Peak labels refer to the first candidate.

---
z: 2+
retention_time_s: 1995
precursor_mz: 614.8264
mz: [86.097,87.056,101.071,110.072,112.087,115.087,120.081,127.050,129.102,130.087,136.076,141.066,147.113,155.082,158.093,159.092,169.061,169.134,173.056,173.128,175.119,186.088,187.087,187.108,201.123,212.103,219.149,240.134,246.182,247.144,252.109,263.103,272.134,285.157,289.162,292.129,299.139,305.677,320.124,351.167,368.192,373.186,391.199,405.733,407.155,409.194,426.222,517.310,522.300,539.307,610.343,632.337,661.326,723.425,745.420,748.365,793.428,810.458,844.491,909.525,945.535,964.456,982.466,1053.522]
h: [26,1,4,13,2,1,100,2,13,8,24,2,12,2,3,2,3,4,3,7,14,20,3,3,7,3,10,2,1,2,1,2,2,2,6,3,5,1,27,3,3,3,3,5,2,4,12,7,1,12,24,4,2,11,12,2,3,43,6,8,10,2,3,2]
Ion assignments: 86.097 = imm. L/I, 87.056 = imm. N, 110.072 = imm. H, 112.087 = imm. R-NH3, 120.081 = imm. F, 158.093 = y1-NH3+, 173.056 = b2+, 173.128 = internal-SL-CO, 175.119 = y1+, 187.108 = internal-VS, 201.123 = internal-SL, 219.149 = internal-FV-CO, 247.144 = internal-FV, 252.109 = internal-HN, 263.103 = internal-DF, 272.134 = y2-NH3+, 289.162 = y2+, 292.129 = a3+, 305.677 = y5++, 320.124 = b3+, 405.733 = y7++, 409.194 = y3-NH3+, 426.222 = y3+, 539.307 = y4+, 610.343 = y5+, 723.425 = y6+, 793.428 = y7-NH3+, 810.458 = y7+, 909.525 = y8+
Candidate: GDFVSLALHNR, 0.99
Mods: none
Calculated monoisotopic mass: 1227.6360 Da
Intensity explained: 66%
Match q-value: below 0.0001
Source protein: Agrin (Agrn, A2ASQ1)
Protein positions: 1570-1580
Protein's organism: Mus musculus

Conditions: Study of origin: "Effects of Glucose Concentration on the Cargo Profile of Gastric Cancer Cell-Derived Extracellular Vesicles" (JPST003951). Source species: Mus musculus. Conditions of this sample: strain: GAN-KP gastric cancer cells; material: extracellular vesicles from conditioned medium. The digestion used trypsin. Tandem mass spectra were obtained on Q Exactive.